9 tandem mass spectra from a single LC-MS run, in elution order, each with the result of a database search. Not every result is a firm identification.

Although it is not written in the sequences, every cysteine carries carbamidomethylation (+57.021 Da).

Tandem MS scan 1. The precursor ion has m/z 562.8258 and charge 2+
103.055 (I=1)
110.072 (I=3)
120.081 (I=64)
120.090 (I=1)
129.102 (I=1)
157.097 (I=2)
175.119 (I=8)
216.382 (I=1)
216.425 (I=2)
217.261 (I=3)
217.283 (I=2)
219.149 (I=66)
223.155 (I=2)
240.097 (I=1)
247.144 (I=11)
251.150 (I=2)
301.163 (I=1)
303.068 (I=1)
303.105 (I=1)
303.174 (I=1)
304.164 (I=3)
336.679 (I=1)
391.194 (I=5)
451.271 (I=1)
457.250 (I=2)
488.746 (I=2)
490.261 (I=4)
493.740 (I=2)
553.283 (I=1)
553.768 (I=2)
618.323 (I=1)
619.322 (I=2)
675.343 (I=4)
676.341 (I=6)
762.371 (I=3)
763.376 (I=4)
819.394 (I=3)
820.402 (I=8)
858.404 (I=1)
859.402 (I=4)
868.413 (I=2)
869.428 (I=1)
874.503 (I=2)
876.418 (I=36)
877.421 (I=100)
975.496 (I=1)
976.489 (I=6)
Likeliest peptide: not identified
Part of the spectrum fits: FVGGSGQVSER [z=2] - y1 175.119, b2 247.144, b3 304.164, y3 391.194, y4 490.261, y5 618.323, y6 675.343, y7 762.371, b9 819.394, y9 876.418

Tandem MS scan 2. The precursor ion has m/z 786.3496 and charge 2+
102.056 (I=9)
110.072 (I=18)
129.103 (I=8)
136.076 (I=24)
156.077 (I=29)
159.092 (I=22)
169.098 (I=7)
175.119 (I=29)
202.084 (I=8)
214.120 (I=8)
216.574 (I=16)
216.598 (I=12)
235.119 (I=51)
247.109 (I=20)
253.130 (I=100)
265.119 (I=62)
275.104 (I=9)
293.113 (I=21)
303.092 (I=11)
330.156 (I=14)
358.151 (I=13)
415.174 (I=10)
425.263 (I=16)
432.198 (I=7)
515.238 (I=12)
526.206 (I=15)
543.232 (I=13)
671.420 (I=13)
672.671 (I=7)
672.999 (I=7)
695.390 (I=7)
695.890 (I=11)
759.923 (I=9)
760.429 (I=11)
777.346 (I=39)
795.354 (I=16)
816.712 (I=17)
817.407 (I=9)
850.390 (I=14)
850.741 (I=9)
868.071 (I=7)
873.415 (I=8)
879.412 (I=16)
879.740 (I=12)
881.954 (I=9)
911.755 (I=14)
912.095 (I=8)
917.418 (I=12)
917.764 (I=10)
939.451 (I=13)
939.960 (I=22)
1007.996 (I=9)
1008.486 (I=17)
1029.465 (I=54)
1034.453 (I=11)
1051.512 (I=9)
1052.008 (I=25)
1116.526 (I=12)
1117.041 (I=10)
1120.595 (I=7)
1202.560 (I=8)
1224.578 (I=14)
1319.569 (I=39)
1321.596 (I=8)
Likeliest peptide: no peptide assigned

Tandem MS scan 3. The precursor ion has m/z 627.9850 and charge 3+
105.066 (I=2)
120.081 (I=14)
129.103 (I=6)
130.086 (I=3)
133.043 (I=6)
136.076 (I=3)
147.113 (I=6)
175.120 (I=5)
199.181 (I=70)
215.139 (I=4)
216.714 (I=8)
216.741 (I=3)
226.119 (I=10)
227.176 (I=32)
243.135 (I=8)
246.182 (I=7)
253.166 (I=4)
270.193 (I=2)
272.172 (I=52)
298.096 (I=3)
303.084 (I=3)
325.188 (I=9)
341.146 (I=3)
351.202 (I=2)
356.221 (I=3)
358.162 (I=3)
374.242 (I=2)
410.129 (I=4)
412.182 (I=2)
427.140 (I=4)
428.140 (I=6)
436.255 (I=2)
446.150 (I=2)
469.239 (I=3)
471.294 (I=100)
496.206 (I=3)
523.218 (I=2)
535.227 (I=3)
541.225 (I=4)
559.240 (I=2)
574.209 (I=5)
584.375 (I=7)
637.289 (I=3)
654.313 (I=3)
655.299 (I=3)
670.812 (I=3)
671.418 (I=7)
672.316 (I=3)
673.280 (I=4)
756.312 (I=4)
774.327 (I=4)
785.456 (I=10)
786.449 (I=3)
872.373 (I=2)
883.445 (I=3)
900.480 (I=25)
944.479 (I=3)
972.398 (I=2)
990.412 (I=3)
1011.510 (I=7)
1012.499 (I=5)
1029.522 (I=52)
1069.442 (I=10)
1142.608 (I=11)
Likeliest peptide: IRPGEQEQYESTIGFK [40%]
Explained peaks:
105.066 (I=2) [unknown]
120.081 (I=14) [immonium F]
129.103 (I=6) [y1-H2O]
130.086 (I=3) [y1-NH3]
133.043 (I=6) [unknown]
136.076 (I=3) [immonium Y]
147.113 (I=6) [y1]
175.120 (I=5) [b3-H2O 2+]
199.181 (I=70) [unknown]
215.139 (I=4) [unknown]
216.714 (I=8) [unknown]
216.741 (I=3) [unknown]
226.119 (I=10) [unknown]
227.176 (I=32) [unknown]
243.135 (I=8) [unknown]
246.182 (I=7) [unknown]
253.166 (I=4) [b2-NH3]
270.193 (I=2) [b2]
272.172 (I=52) [unknown]
298.096 (I=3) [unknown]
303.084 (I=3) [unknown]
325.188 (I=9) [unknown]
341.146 (I=3) [unknown]
351.202 (I=2) [y3]
356.221 (I=3) [unknown]
358.162 (I=3) [unknown]
374.242 (I=2) [unknown]
410.129 (I=4) [unknown]
412.182 (I=2) [unknown]
427.140 (I=4) [unknown]
428.140 (I=6) [unknown]
436.255 (I=2) [unknown]
446.150 (I=2) [unknown]
469.239 (I=3) [unknown]
471.294 (I=100) [unknown]
496.206 (I=3) [unknown]
523.218 (I=2) [unknown]
535.227 (I=3) [unknown]
541.225 (I=4) [unknown]
559.240 (I=2) [unknown]
574.209 (I=5) [unknown]
584.375 (I=7) [unknown]
637.289 (I=3) [unknown]
654.313 (I=3) [unknown]
655.299 (I=3) [unknown]
670.812 (I=3) [unknown]
671.418 (I=7) [unknown]
672.316 (I=3) [unknown]
673.280 (I=4) [unknown]
756.312 (I=4) [unknown]
774.327 (I=4) [unknown]
785.456 (I=10) [unknown]
786.449 (I=3) [unknown]
872.373 (I=2) [unknown]
883.445 (I=3) [unknown]
900.480 (I=25) [unknown]
944.479 (I=3) [y8]
972.398 (I=2) [unknown]
990.412 (I=3) [unknown]
1011.510 (I=7) [unknown]
1012.499 (I=5) [unknown]
1029.522 (I=52) [unknown]
1069.442 (I=10) [unknown]
1142.608 (I=11) [unknown]
Another precursor seems to contribute: ILEDNSIPQVK [z=2] - b2 227.176, y2 246.182, y3 374.242, y4 471.294, y5 584.375, b6 672.316, y7 785.456, y8 900.480, y9 1029.522, y10 1142.608

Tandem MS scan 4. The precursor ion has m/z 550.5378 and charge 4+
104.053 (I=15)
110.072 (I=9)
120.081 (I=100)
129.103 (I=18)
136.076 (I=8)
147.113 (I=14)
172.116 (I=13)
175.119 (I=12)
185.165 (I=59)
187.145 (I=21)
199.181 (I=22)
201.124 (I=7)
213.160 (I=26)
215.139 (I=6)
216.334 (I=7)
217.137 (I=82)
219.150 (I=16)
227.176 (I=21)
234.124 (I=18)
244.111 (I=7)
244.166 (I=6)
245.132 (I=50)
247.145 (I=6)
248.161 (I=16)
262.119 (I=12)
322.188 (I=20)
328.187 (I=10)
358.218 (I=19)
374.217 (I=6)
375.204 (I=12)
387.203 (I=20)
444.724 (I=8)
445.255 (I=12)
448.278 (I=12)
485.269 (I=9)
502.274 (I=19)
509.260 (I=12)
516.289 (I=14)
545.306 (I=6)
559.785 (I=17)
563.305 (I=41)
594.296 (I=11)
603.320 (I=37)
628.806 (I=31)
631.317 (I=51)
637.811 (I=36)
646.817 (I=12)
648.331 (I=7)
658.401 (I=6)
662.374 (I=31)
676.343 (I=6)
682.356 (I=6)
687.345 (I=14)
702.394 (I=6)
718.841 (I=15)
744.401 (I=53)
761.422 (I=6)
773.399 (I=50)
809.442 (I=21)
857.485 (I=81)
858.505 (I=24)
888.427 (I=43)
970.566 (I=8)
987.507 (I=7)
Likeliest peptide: unassigned
Part of the spectrum fits: MILLEVNNR [z=2] - y1 175.119, b2 245.132, b3 358.218, y4 502.274, y5 631.317, y6 744.401, y7 857.485, y8 970.566

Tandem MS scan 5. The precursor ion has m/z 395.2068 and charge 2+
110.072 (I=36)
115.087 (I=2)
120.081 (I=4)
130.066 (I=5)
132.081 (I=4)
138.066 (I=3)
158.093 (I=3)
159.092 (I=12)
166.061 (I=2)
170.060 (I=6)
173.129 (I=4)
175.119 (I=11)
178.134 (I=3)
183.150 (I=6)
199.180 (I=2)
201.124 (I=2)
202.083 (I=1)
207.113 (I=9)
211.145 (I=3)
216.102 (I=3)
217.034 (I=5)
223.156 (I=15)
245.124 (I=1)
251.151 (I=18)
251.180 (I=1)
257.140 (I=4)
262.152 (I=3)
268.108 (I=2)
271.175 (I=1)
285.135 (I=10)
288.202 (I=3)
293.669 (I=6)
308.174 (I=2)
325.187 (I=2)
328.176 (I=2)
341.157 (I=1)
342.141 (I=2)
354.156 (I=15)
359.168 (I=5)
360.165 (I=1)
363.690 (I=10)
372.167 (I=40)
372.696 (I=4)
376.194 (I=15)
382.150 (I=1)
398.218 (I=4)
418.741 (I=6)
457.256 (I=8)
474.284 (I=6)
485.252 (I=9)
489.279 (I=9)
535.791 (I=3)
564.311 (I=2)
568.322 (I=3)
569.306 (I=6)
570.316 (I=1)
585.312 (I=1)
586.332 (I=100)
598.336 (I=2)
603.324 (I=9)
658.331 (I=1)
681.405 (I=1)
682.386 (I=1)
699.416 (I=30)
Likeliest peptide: not identified

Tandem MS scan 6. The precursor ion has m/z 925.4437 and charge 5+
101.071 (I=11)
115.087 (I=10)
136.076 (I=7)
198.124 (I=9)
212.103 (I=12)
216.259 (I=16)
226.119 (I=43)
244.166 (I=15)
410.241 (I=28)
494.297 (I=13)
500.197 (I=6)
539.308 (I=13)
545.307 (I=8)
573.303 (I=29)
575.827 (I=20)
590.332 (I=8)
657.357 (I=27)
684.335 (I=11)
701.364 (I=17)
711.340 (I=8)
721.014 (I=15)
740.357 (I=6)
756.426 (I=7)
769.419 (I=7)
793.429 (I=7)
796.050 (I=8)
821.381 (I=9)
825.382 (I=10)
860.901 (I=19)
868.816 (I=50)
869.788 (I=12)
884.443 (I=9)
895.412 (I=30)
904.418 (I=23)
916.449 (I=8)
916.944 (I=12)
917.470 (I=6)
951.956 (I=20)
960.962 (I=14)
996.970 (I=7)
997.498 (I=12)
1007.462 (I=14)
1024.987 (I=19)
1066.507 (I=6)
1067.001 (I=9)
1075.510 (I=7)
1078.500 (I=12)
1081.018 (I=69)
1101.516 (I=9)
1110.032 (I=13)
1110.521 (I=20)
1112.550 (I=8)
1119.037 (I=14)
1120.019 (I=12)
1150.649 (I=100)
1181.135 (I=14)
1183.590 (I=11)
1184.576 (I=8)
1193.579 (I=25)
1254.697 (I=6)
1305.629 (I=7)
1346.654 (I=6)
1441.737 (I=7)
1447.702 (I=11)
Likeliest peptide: none found

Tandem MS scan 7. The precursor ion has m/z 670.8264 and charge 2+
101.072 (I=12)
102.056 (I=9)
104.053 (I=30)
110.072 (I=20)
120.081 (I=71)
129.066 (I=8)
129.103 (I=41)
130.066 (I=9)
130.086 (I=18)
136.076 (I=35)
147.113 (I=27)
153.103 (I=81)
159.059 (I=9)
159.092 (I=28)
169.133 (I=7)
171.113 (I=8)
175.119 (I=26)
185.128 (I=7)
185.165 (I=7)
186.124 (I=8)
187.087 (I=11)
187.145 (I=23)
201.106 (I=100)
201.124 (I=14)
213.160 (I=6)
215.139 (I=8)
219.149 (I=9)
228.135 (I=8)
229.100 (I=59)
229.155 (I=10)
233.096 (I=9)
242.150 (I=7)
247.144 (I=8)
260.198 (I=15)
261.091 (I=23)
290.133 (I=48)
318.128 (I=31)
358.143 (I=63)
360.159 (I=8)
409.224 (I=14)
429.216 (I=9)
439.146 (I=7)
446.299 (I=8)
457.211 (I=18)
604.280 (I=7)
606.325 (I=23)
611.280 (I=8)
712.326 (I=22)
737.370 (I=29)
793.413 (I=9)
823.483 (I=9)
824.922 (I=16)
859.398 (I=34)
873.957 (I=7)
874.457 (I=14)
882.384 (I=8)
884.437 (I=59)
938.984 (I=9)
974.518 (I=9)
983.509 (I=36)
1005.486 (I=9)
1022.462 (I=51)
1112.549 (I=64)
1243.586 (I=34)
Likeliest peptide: no peptide assigned

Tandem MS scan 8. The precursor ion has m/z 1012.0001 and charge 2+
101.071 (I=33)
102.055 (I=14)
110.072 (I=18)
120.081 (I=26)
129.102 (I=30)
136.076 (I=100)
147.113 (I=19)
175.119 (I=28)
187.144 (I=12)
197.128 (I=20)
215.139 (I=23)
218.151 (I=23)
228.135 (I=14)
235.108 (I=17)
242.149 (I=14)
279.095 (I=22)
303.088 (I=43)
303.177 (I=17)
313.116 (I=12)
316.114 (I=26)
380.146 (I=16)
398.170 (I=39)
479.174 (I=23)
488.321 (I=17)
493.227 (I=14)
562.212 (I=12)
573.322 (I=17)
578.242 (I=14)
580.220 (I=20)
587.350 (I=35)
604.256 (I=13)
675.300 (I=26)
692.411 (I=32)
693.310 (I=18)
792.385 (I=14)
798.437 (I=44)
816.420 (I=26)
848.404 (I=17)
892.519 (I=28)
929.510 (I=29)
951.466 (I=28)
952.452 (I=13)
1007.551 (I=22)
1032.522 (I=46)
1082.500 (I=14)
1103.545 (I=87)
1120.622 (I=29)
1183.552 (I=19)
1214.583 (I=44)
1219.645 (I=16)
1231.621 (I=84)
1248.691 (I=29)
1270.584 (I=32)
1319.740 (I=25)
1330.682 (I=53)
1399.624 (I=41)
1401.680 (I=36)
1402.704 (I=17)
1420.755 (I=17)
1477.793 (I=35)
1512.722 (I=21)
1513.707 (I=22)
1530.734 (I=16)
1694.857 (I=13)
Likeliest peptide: unknown

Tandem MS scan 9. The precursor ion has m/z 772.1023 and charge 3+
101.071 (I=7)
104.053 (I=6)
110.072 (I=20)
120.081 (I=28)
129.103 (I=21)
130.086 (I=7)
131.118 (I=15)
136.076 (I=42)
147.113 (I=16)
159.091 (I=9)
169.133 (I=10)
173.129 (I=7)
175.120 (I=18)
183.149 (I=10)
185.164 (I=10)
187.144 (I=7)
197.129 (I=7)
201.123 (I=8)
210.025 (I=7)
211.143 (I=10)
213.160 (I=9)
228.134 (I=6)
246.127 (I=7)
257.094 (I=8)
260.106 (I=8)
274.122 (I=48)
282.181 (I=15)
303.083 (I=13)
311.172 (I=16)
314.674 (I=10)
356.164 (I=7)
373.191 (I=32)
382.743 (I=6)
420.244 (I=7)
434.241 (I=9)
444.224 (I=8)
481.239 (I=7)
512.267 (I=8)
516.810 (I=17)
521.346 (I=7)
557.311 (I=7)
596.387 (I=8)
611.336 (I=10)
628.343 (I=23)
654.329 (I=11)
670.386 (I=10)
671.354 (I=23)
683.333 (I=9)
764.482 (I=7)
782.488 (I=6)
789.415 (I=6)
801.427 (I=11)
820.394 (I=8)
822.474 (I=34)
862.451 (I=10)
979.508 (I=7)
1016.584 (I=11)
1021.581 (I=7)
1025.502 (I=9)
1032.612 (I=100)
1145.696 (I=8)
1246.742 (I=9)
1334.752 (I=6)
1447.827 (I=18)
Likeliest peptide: unidentified

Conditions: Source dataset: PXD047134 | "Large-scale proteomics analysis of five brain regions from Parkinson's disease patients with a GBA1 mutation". Material from Homo sapiens was analysed. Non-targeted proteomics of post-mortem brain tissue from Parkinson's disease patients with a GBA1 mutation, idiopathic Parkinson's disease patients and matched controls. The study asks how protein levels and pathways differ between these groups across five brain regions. The protein sample was treated with trypsin for digestion. The instrument in this experiment was Q Exactive HF; ions were fragmented by HCD.